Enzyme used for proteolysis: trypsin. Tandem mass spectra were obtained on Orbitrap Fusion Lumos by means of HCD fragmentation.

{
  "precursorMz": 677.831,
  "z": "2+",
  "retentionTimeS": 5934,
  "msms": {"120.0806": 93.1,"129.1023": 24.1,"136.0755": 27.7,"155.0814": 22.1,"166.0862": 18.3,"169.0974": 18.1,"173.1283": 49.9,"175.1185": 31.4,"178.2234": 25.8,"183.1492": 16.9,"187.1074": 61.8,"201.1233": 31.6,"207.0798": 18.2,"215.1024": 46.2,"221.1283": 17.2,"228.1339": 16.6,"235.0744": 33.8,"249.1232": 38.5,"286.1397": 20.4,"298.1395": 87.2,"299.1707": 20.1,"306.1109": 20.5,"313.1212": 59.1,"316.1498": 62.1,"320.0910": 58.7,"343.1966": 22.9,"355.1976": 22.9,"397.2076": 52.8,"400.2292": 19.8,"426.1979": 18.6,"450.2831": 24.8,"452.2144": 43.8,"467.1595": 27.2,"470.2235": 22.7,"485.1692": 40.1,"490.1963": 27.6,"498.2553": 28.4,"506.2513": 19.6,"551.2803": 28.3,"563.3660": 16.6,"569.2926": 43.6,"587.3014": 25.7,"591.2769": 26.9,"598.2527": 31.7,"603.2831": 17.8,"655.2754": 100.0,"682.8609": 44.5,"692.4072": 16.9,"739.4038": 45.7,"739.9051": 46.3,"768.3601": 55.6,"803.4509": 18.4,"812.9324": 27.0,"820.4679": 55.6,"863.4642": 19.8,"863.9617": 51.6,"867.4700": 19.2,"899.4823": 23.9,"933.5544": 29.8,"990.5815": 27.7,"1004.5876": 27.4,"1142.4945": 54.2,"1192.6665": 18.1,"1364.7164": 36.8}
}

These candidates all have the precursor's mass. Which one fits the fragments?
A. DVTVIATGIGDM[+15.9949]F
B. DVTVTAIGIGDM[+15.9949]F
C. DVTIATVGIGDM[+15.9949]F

B, that is, DVTVTAIGIGDM[+15.9949]F. Compare the matched b and y ions: 7 for A, 9 for B and 7 for C.

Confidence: 99%
Marked peaks: 120.0806 (imm F), 166.0862 (y1), 187.1074 (a2), 215.1024 (b2), 228.1339 (int(GIG)), 249.1232 (y2-CH4SO), 286.1397 (int(IGD)), 298.1395 (b3-H2O), 313.1212 (y2), 316.1498 (b3), 320.0910 (int(GDM[+15.9949])), 343.1966 (int(TAIG)), 397.2076 (b4-H2O), 467.1595 (y4-H2O), 485.1692 (y4), 498.2553 (b5-H2O), 569.2926 (b6-H2O), 587.3014 (b6), 591.2769 (y6-CH4SO), 598.2527 (y5), 655.2754 (y6), 739.4038 (b8-H2O), 768.3601 (y7)